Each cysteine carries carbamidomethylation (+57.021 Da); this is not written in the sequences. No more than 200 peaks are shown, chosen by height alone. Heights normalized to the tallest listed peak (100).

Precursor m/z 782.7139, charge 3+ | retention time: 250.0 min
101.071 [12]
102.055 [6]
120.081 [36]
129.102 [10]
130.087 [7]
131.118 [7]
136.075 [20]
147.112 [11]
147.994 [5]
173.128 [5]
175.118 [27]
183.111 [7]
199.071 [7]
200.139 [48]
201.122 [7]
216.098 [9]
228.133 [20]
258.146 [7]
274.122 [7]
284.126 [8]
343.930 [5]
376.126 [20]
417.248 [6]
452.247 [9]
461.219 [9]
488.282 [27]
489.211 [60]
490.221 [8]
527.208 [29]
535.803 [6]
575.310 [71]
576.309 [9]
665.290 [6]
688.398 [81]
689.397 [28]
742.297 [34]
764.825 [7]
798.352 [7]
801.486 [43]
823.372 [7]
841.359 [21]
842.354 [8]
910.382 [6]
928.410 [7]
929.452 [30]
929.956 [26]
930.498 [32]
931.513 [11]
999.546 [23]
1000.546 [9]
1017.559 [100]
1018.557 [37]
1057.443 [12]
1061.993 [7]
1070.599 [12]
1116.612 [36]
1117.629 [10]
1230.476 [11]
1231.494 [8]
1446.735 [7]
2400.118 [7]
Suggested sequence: LCSGAPGEQDSQVSEILSALER (high)
Modifications: only the fixed ones | Error: +1.3 ppm | Protein: EMILIN-1 (EMILIN1, Q9Y6C2) | Residues: 481-502 | Taxon: Homo sapiens | Precursor neutral mass: 2345.120 Da | Order not shown by the fragments: L1-C2, S3-A5, P6-Q9, D10-Q12, S14-E15, L20-E21
What each peak is: 1017.559 -> y9+; 688.398 -> y6+; 575.310 -> y5+; 489.211 -> b5+; 200.139 -> QV-CO internal; 801.486 -> y7+; 1018.557 -> y9+ isotope; 1116.612 -> y10+; 929.452 -> y17++; 527.208 -> PGEQD internal; 689.397 -> y6+ isotope; 488.282 -> y4+; 175.118 -> y1+; 929.956 -> y17++ isotope; 999.546 -> y9-H2O+; 376.126 -> CSGA internal; 228.133 -> QV internal; 101.071 -> immonium Q; 1000.546 -> y9-H2O+ isotope; 461.219 -> a5+; 576.309 -> y5+ isotope; 216.098 -> SQ internal; 284.126 -> PGE internal; 183.111 -> LS-H2O internal; 274.122 -> b2+; 1446.735 -> y13+; 201.122 -> LS internal; 102.055 -> immonium E; 417.248 -> y3+; 173.128 -> LS-CO internal

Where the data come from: Taxonomy: Homo sapiens. Sample details: fraction: 06. The experiment used HCD for fragmentation.